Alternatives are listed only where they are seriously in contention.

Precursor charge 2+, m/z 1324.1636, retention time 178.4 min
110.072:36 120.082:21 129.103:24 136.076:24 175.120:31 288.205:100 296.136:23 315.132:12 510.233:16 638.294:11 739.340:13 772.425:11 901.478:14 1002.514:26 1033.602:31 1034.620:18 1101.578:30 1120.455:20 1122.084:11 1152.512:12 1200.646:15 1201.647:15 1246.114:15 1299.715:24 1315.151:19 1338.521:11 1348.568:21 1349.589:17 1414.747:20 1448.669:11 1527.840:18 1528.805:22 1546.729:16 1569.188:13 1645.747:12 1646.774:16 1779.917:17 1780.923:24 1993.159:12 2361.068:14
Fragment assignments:
* 110.072 = immonium H
* 175.120 = y1
* 288.205 = y2
* 296.136 = b3
* 510.233 = b5
* 638.294 = b6
* 739.340 = b7
* 772.425 = y7
* 901.478 = y8
* 1002.514 = y9
* 1101.578 = y10
* 1120.455 = b10
* 1200.646 = y11
* 1201.647 = y11 isotope
* 1299.715 = y12
* 1315.151 = prec-H2O++
* 1348.568 = b12
* 1414.747 = y13
* 1527.840 = y14
* 1546.729 = b14
* 1779.917 = y16
* 1780.923 = y16 isotope
Suggested sequence: ASHVDQTEHDLDVVVTEQGLADLR
Probability correct: 99%
Matched intensity: 64%
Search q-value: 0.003
From protein: Acetyl-CoA hydrolase (ACH1, P83773)
Protein's organism: Candida albicans
Observed mass: 2646.313 Da
Peptide ends: one end was not made by the enzyme
Order not shown by the fragments: A1-H3, V4-D5, H9-D10, Q18-D22

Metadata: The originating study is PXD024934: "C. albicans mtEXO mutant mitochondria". The material is from Candida albicans. The sample: material: isolated mitochondria; extract: FASP trypsin digest. Protease: trypsin. Instrument: LTQ Orbitrap Elite; fragmentation: HCD.